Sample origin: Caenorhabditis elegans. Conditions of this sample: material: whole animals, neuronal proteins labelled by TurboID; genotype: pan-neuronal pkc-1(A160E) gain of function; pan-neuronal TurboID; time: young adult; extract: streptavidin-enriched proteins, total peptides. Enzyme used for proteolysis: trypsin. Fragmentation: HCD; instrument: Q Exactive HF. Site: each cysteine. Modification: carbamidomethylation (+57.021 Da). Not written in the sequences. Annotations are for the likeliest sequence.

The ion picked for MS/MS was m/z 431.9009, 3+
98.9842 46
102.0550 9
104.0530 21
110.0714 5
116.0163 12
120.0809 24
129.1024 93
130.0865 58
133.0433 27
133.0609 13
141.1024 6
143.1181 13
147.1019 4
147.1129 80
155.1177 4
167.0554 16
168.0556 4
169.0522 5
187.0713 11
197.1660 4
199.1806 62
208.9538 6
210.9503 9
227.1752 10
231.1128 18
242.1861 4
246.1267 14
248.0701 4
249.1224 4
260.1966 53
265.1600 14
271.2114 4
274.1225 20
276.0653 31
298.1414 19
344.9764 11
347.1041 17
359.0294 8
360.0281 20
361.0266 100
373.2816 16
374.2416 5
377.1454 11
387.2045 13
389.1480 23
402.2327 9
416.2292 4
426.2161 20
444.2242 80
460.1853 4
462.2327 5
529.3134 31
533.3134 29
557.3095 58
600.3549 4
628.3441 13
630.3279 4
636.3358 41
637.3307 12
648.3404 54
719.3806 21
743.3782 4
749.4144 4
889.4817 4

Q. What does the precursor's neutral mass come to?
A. 1292.681 Da, the result of (m/z minus 1.00728) times 3.

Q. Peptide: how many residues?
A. It has 11 residues.

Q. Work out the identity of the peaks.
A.
129.10  y1-H2O
444.22  b4-H2O
147.11  y1
557.31  b5-H2O
130.09  y1-NH3
648.34  y5
260.20  y2
533.31  y4
133.04  imm. C(cam)
120.08  imm. F
389.15  int(DCL)
719.38  y6
347.10  int(ADC)
373.28  y3
387.20  b3-H2O
628.34  b6-H2O
102.06  a1
462.23  b4
743.38  b7-H2O
249.12  a2
460.19  int(LADC)
630.33  y5-H2O
889.48  y8
242.19  y2-H2O

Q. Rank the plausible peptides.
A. EFKGLADCLIK 0.99

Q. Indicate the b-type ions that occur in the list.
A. b4.